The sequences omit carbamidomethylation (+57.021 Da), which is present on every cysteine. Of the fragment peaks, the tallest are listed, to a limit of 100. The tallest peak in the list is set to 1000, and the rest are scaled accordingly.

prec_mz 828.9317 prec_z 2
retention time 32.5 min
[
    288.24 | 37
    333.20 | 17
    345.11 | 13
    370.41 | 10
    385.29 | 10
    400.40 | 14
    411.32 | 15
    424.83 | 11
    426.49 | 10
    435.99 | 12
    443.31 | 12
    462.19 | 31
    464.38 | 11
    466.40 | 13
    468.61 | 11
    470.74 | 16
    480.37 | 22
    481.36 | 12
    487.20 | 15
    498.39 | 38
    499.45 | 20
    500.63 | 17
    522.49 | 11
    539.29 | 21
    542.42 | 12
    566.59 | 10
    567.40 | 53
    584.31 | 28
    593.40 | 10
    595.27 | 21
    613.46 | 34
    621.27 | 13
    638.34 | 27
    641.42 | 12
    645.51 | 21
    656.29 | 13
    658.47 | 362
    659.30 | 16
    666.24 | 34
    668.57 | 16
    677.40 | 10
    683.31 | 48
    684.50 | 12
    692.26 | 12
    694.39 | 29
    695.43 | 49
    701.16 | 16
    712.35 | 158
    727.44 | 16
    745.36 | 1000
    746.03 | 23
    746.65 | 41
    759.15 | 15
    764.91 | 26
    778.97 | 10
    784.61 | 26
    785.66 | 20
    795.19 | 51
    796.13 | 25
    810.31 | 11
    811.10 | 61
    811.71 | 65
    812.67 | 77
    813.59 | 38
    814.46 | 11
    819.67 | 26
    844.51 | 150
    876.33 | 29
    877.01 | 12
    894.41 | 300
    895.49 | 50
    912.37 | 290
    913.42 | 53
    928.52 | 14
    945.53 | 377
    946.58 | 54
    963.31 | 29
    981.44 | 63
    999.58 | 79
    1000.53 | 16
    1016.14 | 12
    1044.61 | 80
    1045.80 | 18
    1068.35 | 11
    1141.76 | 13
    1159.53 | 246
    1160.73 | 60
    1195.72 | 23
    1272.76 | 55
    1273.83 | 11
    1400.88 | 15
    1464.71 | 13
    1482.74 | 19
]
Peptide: AGQQIDVTVSPVESAR [confident, 99%]
Modified residues: none | Monoisotopic mass: 1655.8479 Da | Error: +0.6 ppm | Explained intensity: 71% | Residues whose order the peaks leave open: A1-G2, P11-V12, E13-R16
Explained peaks: y4 at 462.19; b5-H2O at 480.37; b5 at 498.39; b6-H2O at 595.27; b6 at 613.46; y6 at 658.47; y6 iso1 at 659.30; b7-H2O at 694.39; b7-NH3 at 695.43; b7 at 712.35; y7 at 745.36; y14++ at 764.91; y8 at 844.51; b9-H2O at 894.41; b9 at 912.37; b9 iso1 at 913.42; y9 at 945.53; y9 iso1 at 946.58; b10-H2O at 981.44; b10 at 999.58; b10 iso1 at 1000.53; y10 at 1044.61; y10 iso1 at 1045.80; y11 at 1159.53; b12 at 1195.72; y12 at 1272.76; y12 iso1 at 1273.83

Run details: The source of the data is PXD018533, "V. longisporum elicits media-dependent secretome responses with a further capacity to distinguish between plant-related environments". Material from Verticillium longisporum was analysed. Sample details: strain: Vl43; material: culture supernatant (exoproteome); medium: simulated xylem medium; time: 4 days in test medium after 4 days pre-culture. The protease here was trypsin. The measurements used LTQ Orbitrap Velos as the mass spectrometer and CID for fragmentation. The fragment scans are low resolution (about ±0.5 m/z).